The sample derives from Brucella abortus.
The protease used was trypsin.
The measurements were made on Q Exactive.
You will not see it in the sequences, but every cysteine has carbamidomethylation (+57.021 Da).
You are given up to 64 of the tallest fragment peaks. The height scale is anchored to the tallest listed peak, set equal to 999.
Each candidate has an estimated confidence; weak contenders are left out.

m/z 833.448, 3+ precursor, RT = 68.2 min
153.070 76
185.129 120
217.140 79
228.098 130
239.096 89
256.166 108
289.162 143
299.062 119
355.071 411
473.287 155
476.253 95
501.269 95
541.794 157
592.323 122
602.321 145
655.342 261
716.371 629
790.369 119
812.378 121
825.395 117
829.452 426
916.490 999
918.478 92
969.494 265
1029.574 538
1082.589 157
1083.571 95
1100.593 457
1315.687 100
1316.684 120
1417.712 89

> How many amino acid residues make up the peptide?
26 residues in total.

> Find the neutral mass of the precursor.
Result 2497.322 Da; calc: (m/z − 1.00728) × 3.

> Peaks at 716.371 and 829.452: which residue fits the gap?
Measured gap 113.081 versus residue mass 113.084: a match to leucine or isoleucine (L/I).

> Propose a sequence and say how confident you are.
LAAAQAENTVLTGSAALSINEALGGR
Match confidence: 0.99

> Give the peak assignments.
y9 916.49; y7 716.37; y10 1029.57; y11 1100.59; y8 829.45; b10 969.49; b7 655.34; y11-H2O²⁺ 541.79; b11 1082.59; y5 473.29; y6 602.32; y3 289.16; y14 isotope 1316.68; b2 185.13; b3 256.17; y14 1315.69; y11-NH3 1083.57

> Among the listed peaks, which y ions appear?
y3, y5, y6, y7, y8, y9, y10, y11 and y14.

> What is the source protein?
Protease, hypothetical (BruAb1_2124, Q57AB4), residues 183 to 208.